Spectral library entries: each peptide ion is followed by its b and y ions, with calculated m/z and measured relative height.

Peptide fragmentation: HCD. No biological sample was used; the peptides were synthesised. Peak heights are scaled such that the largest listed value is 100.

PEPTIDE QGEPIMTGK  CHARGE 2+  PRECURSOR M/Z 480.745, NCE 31
147.113	19	y1
186.087	10	b2
204.134	39	y2
305.182	64	y3
315.130	16	b3
323.683	65	y6^2
436.222	73	y4
549.307	25	y5
646.359	100	y6
775.402	8	y7
814.376	4	b8
832.423	12	y8

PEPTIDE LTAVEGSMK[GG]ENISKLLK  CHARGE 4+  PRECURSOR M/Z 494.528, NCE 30
147.113	16	y1
187.144	34	y3^2
215.139	25	b2
260.197	15	y2
286.176	2	b3
294.708	2	y5^2
373.281	7	y3
385.245	4	b4
408.271	2	y7^2
439.923	3	y10^3
468.934	3	y11^3
472.792	4	y8^2
487.941	3	y12^3
501.376	4	y4
563.978	7	y14^3
571.309	2	b6
588.408	17	y5
593.861	19	y9^2
621.340	3	y16^3
658.341	3	b7
659.382	12	y10^2
701.492	4	y6
702.898	15	y11^2
731.408	74	y12^2
795.930	100	y13^2
815.535	9	y7
845.464	43	y14^2
880.982	4	y15^2
944.578	10	y8
1186.715	2	y9

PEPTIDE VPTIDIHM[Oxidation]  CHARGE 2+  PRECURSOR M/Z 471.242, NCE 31
166.053	22	y1
197.128	14	b2
298.176	4	b3
303.112	45	y2
416.196	31	y3
421.707	100	y7^2
526.287	5	b5
531.223	27	y4
644.307	43	y5
745.355	58	y6
842.408	17	y7

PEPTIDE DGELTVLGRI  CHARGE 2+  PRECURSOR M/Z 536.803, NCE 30
132.102	1	y1
173.056	21	b2
288.203	1	y2
302.098	71	b3
345.224	36	y3
415.182	11	b4
458.309	52	y4
516.230	6	b5
557.377	53	y5
615.298	3	b6
658.425	100	y6
728.383	2	b7
771.509	47	y7
900.551	2	y8
941.505	1	b9

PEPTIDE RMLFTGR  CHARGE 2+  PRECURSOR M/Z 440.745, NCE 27
175.119	55	y1
232.140	9	y2
288.149	9	b2
333.188	9	y3
401.233	18	b3
480.257	23	y4
548.301	41	b4
593.341	50	y5
649.349	32	b5
706.370	50	b6
724.381	100	y6

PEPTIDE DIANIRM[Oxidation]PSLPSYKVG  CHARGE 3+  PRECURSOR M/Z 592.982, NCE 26
175.108	5	y2
229.118	47	b2
300.155	23	b3
303.203	7	y3
325.679	69	y6^2
382.221	3	y7^2
414.198	8	b4
415.713	5	b7^2
466.266	5	y4
474.263	2	y9^2
507.755	16	b9^2
527.282	7	b5
553.298	8	y5
564.298	19	b10^2
625.832	14	y11^2
650.351	100	y6
682.374	14	y12^2
683.383	5	b6
739.395	27	y13^2
763.435	12	y7
774.914	96	y14^2
830.419	7	b7
947.520	3	y9
1014.504	8	b9
1127.588	17	b10

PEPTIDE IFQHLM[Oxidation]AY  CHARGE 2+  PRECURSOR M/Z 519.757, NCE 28
182.081	100	y1
253.118	45	y2
261.160	19	b2
320.184	3	b5^2
389.218	3	b3
393.702	27	b6^2
400.154	8	y3
429.221	14	b7^2
463.215	4	y7^2
513.238	5	y4
526.277	14	b4
639.361	19	b5
650.297	14	y5
778.355	34	y6
786.397	56	b6
857.434	50	b7
925.424	65	y7

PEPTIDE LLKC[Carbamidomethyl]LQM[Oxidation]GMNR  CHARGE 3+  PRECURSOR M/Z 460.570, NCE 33
175.119	39	y1
227.175	20	b2
289.162	18	y2
312.633	3	y5^2
355.270	1	b3
376.663	2	y6^2
378.725	1	b6^2
420.202	12	y3
452.243	3	b7^2
477.224	100	y4
515.301	15	b4
546.274	11	b9^2
577.267	84	y9^2
624.259	42	y5
628.385	7	b5
633.809	36	y10^2
752.318	18	y6
756.444	4	b6
865.402	17	y7
1025.432	32	y8

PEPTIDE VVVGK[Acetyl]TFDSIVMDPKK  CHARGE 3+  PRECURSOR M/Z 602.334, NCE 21
199.144	19	b2
298.213	3	b3
372.261	3	y3
590.308	3	y10^2
618.328	3	y5
640.831	4	y11^2
717.396	5	y6
725.884	4	y12^2
754.395	28	y13^2
803.929	100	y14^2
853.463	7	y15^2
917.512	1	y8
975.515	1	b9

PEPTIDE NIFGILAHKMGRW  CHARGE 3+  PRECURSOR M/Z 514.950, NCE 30
205.097	4	y1
228.134	11	b2
375.203	2	b3
407.711	4	y6^2
418.220	2	y3
443.229	4	y7^2
499.771	8	y8^2
549.260	5	y4
556.313	6	y9^2
584.824	29	y10^2
658.358	100	y11^2
677.355	5	y5
714.900	2	y12^2
814.414	7	y6
885.451	5	y7
998.535	2	y8

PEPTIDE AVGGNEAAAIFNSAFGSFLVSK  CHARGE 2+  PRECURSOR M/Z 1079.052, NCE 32
147.113	24	y1
171.113	8	b2
228.134	3	b3
234.145	39	y2
333.213	23	y3
399.199	5	b5
446.297	24	y4
528.241	19	b6
593.366	15	y5
599.278	13	b7
680.398	18	y6
737.419	48	y7
854.437	9	b10
884.488	34	y8
955.525	18	y9
1001.505	4	b11
1042.557	26	y10
1156.600	44	y11
1303.668	100	y12
1416.752	52	y13
1487.789	57	y14
1558.826	39	y15
1629.864	20	y16
1758.906	6	y17

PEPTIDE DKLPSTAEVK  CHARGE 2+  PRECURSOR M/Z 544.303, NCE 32
147.113	4	y1
244.129	31	b2
246.181	6	y2
357.213	36	b3
366.200	6	y7^2
375.224	2	y3
422.742	1	y8^2
446.261	2	y4
486.790	2	y9^2
547.309	3	y5
634.341	4	y6
713.383	4	b7
731.393	100	y7
842.425	2	b8
844.477	20	y8